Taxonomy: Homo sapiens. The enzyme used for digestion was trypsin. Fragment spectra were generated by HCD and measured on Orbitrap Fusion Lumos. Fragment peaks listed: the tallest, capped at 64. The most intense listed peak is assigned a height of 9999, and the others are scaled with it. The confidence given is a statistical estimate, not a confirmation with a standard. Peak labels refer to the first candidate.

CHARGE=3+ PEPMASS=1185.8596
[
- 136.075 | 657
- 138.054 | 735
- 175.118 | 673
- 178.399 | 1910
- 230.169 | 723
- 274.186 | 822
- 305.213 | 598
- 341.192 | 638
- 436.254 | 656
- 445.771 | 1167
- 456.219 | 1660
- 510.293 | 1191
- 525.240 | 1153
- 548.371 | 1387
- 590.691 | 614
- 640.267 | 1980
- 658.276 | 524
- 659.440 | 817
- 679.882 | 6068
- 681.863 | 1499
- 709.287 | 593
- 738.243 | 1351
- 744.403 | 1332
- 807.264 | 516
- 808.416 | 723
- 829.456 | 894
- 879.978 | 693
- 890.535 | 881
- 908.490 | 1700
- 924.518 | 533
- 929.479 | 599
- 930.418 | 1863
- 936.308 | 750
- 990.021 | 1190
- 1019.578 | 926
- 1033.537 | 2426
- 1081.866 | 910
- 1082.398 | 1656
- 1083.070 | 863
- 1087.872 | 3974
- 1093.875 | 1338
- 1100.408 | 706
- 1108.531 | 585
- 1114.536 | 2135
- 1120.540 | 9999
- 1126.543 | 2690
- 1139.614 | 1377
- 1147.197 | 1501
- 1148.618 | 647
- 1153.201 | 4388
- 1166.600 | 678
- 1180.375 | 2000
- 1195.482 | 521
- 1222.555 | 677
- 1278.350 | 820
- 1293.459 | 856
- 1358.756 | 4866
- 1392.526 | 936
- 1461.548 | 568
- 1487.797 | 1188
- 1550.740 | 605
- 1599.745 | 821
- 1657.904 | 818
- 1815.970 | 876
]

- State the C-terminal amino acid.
  It is lysine (K).

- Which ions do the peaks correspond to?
  548.37: y2
890.54: y5
445.77: y5²⁺
1019.58: y6
510.29: y6²⁺
1148.62: y7
1358.76: y9
679.88: y9²⁺
1487.80: y10
744.40: y10²⁺
1657.90: y12
829.46: y12²⁺
879.98: y13²⁺
1815.97: y14
908.49: y14²⁺
990.02: y15²⁺
1033.54: y16²⁺
1083.07: y17²⁺
1139.61: y18²⁺
341.19: b3
456.22: b4
738.24: b6
1278.35: b10
525.24: b5-H3PO4
640.27: b6-H3PO4
807.26: b7-H3PO4
936.31: b8-H3PO4
1180.38: b10-H3PO4
590.69: b10-H3PO4²⁺
1293.46: b11-H3PO4
1392.53: b12-H3PO4
1195.48: b21-H2O²⁺
1153.20: precursor-H3PO4³⁺
136.08: immonium Y
305.21: intact tag

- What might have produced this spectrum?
  [Acetyl]-AARDS[Phospho]DS[Phospho]EEDLVSYGTGLEPLEEGERPK[TMTpro]
Estimated probability: 99%
Next best: n/a